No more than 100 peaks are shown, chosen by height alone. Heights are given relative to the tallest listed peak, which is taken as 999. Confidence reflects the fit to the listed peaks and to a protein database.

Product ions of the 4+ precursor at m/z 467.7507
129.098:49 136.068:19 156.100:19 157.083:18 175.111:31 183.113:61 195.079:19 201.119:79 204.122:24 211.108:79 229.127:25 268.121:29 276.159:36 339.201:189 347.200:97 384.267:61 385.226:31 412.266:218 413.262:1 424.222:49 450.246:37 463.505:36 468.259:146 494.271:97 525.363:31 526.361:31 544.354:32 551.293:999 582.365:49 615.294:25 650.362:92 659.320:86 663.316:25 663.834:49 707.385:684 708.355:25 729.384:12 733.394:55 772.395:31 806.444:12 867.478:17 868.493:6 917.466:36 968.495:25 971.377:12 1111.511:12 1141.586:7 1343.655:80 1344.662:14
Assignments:
b4 412.27
y14 1343.66
y14-NH3 2+ 663.83
b6 582.37
precursor-NH3 4+ 463.51
y6 544.35
b5 525.36
y10 968.50
y12 2+ 615.29
y14-H2O 2+ 663.32
y9 867.48
y14 M+1 1344.66
y11-NH3 1111.51
y9 M+1 868.49
b4 M+1 413.26
First choice: RALALGGTC(+57.02)TGEHGIGLGK 90%
Backbone bonds with an ion: 7 of 18 | Residues the ladder does not order: R1-A4, T8-C9, G11-H13, G14-K19

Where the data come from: Peptides were generated by digestion with trypsin.